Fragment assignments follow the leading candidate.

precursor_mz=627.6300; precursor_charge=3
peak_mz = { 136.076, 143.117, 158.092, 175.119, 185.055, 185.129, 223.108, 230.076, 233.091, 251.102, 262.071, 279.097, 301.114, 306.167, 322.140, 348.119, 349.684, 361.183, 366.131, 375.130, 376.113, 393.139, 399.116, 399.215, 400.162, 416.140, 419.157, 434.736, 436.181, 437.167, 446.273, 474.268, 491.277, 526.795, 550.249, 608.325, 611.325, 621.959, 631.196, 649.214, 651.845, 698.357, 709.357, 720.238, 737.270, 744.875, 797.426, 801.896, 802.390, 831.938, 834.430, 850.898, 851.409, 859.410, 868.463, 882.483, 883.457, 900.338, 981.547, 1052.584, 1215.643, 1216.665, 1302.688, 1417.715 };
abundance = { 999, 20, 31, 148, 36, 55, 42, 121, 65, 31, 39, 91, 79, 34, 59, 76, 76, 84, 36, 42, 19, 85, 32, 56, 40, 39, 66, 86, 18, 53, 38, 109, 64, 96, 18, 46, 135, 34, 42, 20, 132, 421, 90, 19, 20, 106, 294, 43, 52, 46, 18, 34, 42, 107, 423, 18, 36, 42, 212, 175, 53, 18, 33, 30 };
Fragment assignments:
Imm-Y: 136.08
y1-NH3: 158.09
y1: 175.12
AL internal: 185.13
N[Deamidated]N internal: 230.08
a2: 251.10
b2-NH3: 262.07
b2: 279.10
N[Deamidated]NA internal: 301.11
y5^2: 306.17
SYA internal: 322.14
DSY-H2O internal: 348.12
y6^2: 349.68
y3: 361.18
DSY internal: 366.13
b3-H2O: 375.13
b3-NH3: 376.11
b3: 393.14
y7^2: 399.22
N[Deamidated]NAD internal: 416.14
y8^2: 434.74
ADSY internal: 437.17
y4: 474.27
y9^2: 491.28
y10^2: 526.80
y11^2: 608.33
y5: 611.33
parent-NH3^3: 621.96
b6-NH3: 649.21
y12^2: 651.85
y6: 698.36
y13^2: 709.36
y14^2: 744.88
y7: 797.43
y15^2: 801.90
y16-NH3^2: 850.90
y16^2: 859.41
y8: 868.46
b8: 900.34
y9: 981.55
y10: 1052.58
y11: 1215.64
y12: 1302.69
y13: 1417.72
Best hit: YN[Deamidated]NADSYALAVSHLADR (98%)
Modifications: deamidation on N2
Error: -1.0 ppm
Cleavages seen: 15 of 16
Protein's organism: Paracoccus denitrificans
Precursor neutral mass: 1879.868 Da
Stretches of unproven order: A15-D16

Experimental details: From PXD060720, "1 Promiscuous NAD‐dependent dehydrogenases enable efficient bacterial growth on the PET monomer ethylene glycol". The sample derives from Paracoccus denitrificans SD1. The sample: material: cells. Proteolysis was carried out with trypsin. The mass spectrometer used was Orbitrap Exploris 480, with HCD as the fragmentation method.